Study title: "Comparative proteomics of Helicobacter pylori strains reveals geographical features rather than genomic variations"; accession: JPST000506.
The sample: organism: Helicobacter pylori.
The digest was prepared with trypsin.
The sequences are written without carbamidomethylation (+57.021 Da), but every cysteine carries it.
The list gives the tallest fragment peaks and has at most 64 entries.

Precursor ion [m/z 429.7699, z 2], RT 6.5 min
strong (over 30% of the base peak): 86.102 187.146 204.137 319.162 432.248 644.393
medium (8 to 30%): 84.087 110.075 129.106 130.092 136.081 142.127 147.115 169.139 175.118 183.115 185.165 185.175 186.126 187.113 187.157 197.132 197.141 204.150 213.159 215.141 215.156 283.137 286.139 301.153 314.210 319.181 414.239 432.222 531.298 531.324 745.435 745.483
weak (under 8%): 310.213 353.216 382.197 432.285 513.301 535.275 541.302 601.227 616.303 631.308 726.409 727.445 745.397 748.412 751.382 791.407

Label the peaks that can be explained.
| m/z | ion |
|---|---|
| 147.12 | y1 +K |
| 204.14 | y2 +G |
| 319.16 | y3 +D |
| 432.25 | y4 +L |
| 531.32 | y5 +V |
| 644.39 | y6 +L |
| 745.44 | y7 +T |
| 215.14 | b2 +IT |
| 129.11 | y1-18 |
| 130.09 | y1-17 |
| 186.13 | y2-18 |
| 187.11 | y2-17 |
| 301.15 | y3-18 |
| 414.24 | y4-18 |
| 513.30 | y5-18 |
| 727.45 | y7-18 |
| 197.13 | b2-18 |
| 310.21 | b3-18 |
| 187.15 | a2 |
| 185.17 | internal LV-28 |
| 213.16 | internal LV |
| 286.14 | internal LDG |
| 314.21 | internal TLV |

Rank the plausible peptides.
ITLVLDGK (prob. 99%)

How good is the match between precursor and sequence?
Expected m/z 429.7684; deviation +3.5 ppm.

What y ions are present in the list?
y1, y2, y3, y4, y5, y6 and y7.

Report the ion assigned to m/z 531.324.
Ion y5 is the peak at m/z 531.324: the last 5 residues (VLDGK), charge 1+.